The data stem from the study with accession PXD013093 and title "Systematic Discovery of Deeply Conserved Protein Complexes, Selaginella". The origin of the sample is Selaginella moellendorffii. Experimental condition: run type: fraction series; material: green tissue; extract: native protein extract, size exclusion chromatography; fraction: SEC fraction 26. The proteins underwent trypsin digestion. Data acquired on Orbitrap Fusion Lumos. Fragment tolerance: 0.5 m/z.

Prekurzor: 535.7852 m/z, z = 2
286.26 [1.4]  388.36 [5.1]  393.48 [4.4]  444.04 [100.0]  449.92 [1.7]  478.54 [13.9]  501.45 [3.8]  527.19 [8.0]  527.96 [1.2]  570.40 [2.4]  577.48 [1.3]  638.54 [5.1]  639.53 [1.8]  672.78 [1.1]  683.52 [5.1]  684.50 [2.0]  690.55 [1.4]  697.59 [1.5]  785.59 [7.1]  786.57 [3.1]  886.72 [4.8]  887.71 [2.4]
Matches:
* DGIFHLPSGK (confidence 0.99)
Modifications: none
Elemental formula: C49H75N13O14
Share of listed intensity explained: 35%
Neutral mass: 1069.556 Da
Peaks accounted for: 388.36 = y4+; 501.45 = y5+ +L; 638.54 = y6+ +H; 785.59 = y7+ +F; 393.48 = y7++; 478.54 = y9++ +GI; 286.26 = b3+ +DGI; 570.40 = b5+ +FH; 683.52 = b6+ +L; 527.19 = precursor-H2O++; 639.53 = y6+ iso1; 684.50 = b6+ iso1; 786.57 = y7+ iso1